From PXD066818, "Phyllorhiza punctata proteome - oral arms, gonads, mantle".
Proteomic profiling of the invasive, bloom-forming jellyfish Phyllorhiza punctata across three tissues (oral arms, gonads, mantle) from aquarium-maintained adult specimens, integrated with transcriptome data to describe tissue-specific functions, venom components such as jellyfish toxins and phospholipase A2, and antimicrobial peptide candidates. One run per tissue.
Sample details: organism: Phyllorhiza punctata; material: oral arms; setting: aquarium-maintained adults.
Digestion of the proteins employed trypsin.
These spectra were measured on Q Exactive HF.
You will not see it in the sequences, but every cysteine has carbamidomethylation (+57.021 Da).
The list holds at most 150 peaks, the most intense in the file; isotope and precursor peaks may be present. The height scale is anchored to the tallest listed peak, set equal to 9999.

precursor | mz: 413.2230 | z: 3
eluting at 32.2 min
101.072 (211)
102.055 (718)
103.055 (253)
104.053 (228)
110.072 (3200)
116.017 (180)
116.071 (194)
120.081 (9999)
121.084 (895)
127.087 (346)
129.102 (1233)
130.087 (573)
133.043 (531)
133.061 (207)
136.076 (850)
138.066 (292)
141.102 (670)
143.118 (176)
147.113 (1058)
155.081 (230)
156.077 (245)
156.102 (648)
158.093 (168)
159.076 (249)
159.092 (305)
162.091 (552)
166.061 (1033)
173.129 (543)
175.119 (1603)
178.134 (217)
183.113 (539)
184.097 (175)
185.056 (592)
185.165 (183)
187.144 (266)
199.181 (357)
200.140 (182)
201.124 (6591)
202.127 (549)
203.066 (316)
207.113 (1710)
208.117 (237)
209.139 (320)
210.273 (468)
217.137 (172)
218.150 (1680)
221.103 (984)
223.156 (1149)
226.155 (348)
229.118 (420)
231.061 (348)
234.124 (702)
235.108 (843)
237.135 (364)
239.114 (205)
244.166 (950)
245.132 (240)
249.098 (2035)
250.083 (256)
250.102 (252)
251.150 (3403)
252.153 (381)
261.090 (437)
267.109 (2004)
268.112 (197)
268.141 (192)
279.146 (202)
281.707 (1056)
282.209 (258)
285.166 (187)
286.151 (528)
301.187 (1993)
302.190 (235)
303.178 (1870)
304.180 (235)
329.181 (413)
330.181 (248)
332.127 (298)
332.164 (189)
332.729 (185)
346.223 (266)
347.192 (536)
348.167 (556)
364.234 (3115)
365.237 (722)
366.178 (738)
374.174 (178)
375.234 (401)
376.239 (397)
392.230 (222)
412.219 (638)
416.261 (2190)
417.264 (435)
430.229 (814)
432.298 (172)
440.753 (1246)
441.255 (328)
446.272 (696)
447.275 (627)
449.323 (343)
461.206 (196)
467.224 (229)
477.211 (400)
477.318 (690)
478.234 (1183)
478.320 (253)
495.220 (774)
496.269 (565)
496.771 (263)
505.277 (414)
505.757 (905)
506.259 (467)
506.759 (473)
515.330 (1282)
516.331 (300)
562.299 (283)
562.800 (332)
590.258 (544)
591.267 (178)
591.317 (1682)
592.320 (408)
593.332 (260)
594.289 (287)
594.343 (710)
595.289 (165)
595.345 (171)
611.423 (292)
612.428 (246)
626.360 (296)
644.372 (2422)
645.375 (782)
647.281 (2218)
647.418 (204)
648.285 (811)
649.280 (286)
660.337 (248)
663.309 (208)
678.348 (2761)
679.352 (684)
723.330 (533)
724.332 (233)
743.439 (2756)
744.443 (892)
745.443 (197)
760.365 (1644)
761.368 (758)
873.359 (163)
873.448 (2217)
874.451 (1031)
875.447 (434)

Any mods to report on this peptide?
No, none to report.

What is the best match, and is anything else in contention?
* DLEHVEVLQR (0.99)

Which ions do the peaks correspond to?
y1 +R	175.119
y2 +Q	303.178
y3 +L	416.261
y4 +V	515.330
y5 +E	644.372
y6 +V	743.439
y7++ +H	440.753
y8++ +E	505.277
b2 +DL	229.118
b4 +EH	495.220
b5 +V	594.289
b6 +E	723.330
y1-NH3	158.093
y2-H2O	285.166
y2-NH3	286.151
y5-H2O	626.360
y8-H2O++	496.269
b4-H2O	477.211
a2	201.124
a4	467.224
internal EHV-H2O	348.167
internal EHV	366.178
Imm-Q	101.072
Imm-E	102.055
Imm-H	110.072
a2 isotope	202.127
y2 isotope	304.180
y3 isotope	417.264
y7++ isotope	441.255
y8-H2O++ isotope	496.771
y4 isotope	516.331
b5 isotope	595.289
y5 isotope	645.375
b6 isotope	724.332
y6 isotope	744.443
y6 2nd isotope	745.443

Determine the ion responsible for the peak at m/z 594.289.
The signal at m/z 594.289 is annotated b5: the first 5 residues (DLEHV), charge 1+.

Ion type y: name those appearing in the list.
y1, y2, y3, y4, y5, y6, y7 and y8.

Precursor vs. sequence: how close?
Since the calculated m/z is 413.2227, the error works out to +0.7 ppm.

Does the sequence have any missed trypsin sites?
Zero missed sites.